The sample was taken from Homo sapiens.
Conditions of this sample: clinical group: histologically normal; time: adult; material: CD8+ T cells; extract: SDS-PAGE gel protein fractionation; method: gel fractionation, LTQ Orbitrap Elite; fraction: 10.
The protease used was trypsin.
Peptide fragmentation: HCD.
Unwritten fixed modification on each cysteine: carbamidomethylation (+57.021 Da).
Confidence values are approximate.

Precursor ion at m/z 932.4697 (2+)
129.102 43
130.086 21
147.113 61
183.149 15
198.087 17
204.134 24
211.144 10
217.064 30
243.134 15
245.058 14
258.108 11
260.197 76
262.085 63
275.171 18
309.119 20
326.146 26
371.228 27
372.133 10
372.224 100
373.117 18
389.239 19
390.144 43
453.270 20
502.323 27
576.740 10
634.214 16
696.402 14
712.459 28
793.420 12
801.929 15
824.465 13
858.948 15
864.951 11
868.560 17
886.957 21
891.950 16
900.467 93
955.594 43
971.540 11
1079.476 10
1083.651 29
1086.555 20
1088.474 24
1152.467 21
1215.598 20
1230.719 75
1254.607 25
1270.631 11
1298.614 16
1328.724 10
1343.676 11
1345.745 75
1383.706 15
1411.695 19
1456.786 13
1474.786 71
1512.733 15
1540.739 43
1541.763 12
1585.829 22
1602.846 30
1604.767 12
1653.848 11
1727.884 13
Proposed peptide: M[+15.9949]NQEDFQSRPILELK - 0.99
Precursor error: +2.8 ppm
Cleavages seen: 13 of 14
Source protein: Engulfment and cell motility protein 1 (ELMO1, Q92556)
Position in protein: 523-537
Matched peaks: prec-CH4SO 2+ (900.467) | y2 (260.197) | y10 (1230.719) | y11 (1345.745) | y12 (1474.786) | b2 (262.085) | y1 (147.113) | b13-CH4SO (1540.739) | y1-H2O (129.102) | b3 (390.144) | y8 (955.594) | y13 (1602.846) | y9 (1083.651) | y6 (712.459) | y4 (502.323) | y3-H2O (371.228) | b3-CH4SO (326.146) | b9-CH4SO (1088.474) | y13-NH3 (1585.829) | y1-NH3 (130.086) | b9 (1152.467) | PILE internal (453.270) | b12-CH4SO (1411.695) | y3 (389.239) | b3-NH3 (373.117) | y7 (868.560) | b2-CH4SO (198.087) | b5 (634.214) | b11-CH4SO (1298.614) | LE internal (243.134) | PI-CO internal (183.149) | y13 2+ (801.929) | y14 2+ (858.948) | b2-NH3 (245.058) | y12-H2O (1456.786) | y13-NH3 2+ (793.420) | QE internal (258.108) | b9 2+ (576.740) | PI internal (211.144) | y11-NH3 (1328.724) | b3-H2O (372.133)